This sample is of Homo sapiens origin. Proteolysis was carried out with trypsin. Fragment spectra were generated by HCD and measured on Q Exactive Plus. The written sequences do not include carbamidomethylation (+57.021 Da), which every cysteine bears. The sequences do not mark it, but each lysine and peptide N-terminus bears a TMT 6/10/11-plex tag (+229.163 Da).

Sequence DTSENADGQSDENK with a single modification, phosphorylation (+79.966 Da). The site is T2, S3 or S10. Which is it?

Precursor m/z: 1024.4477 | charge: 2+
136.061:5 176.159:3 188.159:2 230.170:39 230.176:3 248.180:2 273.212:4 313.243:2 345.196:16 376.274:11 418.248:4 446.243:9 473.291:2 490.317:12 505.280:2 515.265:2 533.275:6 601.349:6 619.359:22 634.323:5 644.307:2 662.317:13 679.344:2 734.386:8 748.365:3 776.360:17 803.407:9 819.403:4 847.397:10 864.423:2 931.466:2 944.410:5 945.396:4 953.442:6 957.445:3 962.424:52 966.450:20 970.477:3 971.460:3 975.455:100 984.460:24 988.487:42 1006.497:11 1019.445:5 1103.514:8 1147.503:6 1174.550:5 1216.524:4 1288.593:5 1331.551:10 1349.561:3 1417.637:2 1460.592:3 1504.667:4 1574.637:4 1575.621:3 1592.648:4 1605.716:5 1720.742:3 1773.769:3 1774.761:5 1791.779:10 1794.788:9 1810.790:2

S10 fits b4 at 662.317, b5 at 776.360 and b7 at 962.424; the alternative, S3, fails to. ion(s): b4 at 662.317, b5 at 776.360 and b7 at 962.424 | fits: S10 | does not fit: T2. The peptide is DTSENADGQS[Phospho]DENK; the site is S10.

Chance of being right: 99%
Annotated peaks:
  230.170 whole tag
  345.196 b1
  376.274 y1
  418.248 a2
  446.243 b2
  473.291 y2-17
  490.317 y2
  505.280 a3
  515.265 b3-18
  533.275 b3
  601.349 y3-18
  619.359 y3
  634.323 a4
  644.307 b4-18
  662.317 b4
  734.386 y4
  748.365 a5
  776.360 b5
  803.407 y5-98
  819.403 a6
  847.397 b6
  931.466 y6-98
  944.410 b7-18
  945.396 b7-17
  962.424 b7
  975.455 precursor-98^2
  988.487 y7-98
  1019.445 b8
  1103.514 y8-98
  1147.503 b9
  1174.550 y9-98
  1216.524 b10-98
  1288.593 y10-98
  1331.551 b11-98
  1417.637 y11-98
  1460.592 b12-98
  1504.667 y12-98
  1574.637 b13-98
  1605.716 y13-98